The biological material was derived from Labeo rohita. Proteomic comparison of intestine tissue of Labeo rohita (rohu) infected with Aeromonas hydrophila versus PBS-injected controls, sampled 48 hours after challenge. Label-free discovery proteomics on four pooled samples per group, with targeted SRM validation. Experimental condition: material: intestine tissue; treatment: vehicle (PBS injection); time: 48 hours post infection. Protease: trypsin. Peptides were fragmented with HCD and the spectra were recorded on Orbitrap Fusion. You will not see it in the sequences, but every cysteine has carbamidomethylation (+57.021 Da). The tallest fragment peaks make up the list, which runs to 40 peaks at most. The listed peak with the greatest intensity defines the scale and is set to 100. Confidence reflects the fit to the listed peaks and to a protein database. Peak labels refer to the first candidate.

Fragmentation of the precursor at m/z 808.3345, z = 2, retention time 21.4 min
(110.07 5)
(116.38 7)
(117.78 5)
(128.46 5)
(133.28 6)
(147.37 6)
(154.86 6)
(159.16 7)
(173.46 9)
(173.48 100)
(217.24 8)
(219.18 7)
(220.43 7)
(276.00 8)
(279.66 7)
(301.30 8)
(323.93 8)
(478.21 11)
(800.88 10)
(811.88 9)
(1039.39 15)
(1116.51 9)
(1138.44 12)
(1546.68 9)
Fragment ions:
immonium H 110.07
y4 478.21
b11 1039.39
y12 1116.51
b12 1138.44
Peptide candidates:
  DSCHGDGGGPVVCNGK	about even, 60%